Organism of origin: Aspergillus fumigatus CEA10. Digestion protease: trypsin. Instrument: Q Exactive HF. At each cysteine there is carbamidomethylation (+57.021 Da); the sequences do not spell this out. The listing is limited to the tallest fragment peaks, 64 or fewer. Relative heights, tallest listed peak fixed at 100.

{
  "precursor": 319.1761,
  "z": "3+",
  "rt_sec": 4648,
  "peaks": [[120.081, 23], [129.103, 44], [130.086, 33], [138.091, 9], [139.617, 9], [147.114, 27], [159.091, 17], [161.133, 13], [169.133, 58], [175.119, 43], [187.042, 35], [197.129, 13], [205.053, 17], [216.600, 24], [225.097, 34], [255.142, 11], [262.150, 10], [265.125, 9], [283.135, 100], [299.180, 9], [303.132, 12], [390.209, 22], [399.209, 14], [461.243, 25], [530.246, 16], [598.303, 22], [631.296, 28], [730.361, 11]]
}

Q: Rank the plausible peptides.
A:
- KPVTMHSR [very high]

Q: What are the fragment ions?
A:
| m/z | ion |
|---|---|
| 175.119 | y1 |
| 262.150 | y2 |
| 399.209 | y3 |
| 530.246 | y4 |
| 631.296 | y5 |
| 730.361 | y6 |

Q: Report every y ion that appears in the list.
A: y1, y2, y3, y4, y5 and y6.

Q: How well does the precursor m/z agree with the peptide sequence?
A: m/z calculated: 319.1762. Resulting error: -0.5 ppm.

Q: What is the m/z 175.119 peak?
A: m/z 175.119, ion y1, the last residue (R), charge 1+.